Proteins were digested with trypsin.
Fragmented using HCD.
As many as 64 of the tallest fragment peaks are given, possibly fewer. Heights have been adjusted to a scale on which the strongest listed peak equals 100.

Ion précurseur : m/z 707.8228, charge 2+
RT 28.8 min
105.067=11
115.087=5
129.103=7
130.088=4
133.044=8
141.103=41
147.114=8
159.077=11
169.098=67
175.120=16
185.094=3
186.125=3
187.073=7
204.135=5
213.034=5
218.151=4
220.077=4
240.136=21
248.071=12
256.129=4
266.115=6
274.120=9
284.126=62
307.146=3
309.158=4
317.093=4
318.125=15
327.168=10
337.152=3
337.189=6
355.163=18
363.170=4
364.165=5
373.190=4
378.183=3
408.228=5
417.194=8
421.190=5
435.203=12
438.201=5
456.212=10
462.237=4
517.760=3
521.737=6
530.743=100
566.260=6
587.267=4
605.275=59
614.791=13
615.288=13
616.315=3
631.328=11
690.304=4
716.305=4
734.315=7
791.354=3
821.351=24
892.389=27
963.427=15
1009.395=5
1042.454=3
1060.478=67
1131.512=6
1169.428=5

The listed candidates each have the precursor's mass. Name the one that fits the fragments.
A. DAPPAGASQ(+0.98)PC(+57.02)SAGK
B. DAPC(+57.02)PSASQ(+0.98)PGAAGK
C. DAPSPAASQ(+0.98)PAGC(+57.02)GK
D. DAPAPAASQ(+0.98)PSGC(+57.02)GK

Answer: D

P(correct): 99%
Fragment ions: 129.103: y1-H2O; 130.088: y1-NH3; 133.044: immonium C(cam); 141.103: int(AP-CO); 147.114: y1; 159.077: a2; 169.098: int(AP); 185.094: int(PS); 186.125: y2-H2O; 187.073: b2; 204.135: y2; 240.136: int(APA); 256.129: a3; 266.115: b3-H2O; 284.126: b3; 327.168: a4; 337.152: b4-H2O; 337.189: int(APAP); 355.163: b4; 364.165: y3; 408.228: int(PAPAA); 421.190: y4; 456.212: int(PAASQ(+0.98)); 521.737: y11-H2O(2+); 530.743: y11(2+); 566.260: y12(2+); 587.267: y6-H2O; 605.275: y6; 614.791: y13(2+); 615.288: y13(2+)+i; 716.305: y7-H2O; 734.315: y7; 821.351: y8; 892.389: y9; 963.427: y10; 1060.478: y11; 1131.512: y12